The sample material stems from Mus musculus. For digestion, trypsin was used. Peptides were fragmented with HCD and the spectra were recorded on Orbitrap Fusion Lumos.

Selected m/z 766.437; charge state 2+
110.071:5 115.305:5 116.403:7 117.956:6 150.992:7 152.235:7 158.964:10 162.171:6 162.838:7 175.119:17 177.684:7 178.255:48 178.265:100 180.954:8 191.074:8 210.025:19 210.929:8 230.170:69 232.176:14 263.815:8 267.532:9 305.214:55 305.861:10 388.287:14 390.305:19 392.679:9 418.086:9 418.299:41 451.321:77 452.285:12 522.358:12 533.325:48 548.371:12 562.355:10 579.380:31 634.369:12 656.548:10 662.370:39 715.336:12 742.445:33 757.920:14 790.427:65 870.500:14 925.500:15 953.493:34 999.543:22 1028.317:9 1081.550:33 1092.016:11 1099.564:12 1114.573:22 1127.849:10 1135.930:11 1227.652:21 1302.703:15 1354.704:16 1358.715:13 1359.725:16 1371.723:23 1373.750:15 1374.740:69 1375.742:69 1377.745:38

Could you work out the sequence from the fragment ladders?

For precursor m/z 766.437 and charge 2+: neutral mass 1530.859 Da.

Start at 19.018 (water plus a proton) and follow the y series from the C-terminus:
y1 451.321: +432.303 = K(+304.21)
y2 579.380: +128.059 = Q
y3 742.445: +163.065 = Y
y4 870.500: +128.055 = Q
y5 999.543: +129.043 = E
y6 1114.573: +115.030 = D
From the last y ion to the whole peptide (MH+): 417.29 = L/I with the terminal +304.21

b series, reading in from the N-terminus, initial value a proton (1.007):
b1 418.299: +417.292 = L/I with the terminal +304.21
b2 533.325: +115.026 = D
b3 662.370: +129.045 = E
b4 790.427: +128.057 = Q
b5 953.493: +163.066 = Y
b6 1081.550: +128.057 = Q
Last b -> MH+ - H2O (whole peptide): 432.31 = K(+304.21)

The matched peptide is (tmtpro)-LDEQYQK(tmtpro), calculated mass 1530.854 Da. Note that the steps do not separate L from I.

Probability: 0.99
Fragment assignments:
- 451.321: y1 +K(tmtpro)
- 579.380: y2 +Q
- 742.445: y3 +Y
- 870.500: y4 +Q
- 999.543: y5 +E
- 1114.573: y6 +D
- 418.299: b1 +(tmtpro)-L
- 533.325: b2 +D
- 662.370: b3 +E
- 790.427: b4 +Q
- 953.493: b5 +Y
- 1081.550: b6 +Q
- 562.355: y2-NH3
- 390.305: a1
- 634.369: a3
- 925.500: a5
- 757.920: parent-NH3++
- 305.214: intact tag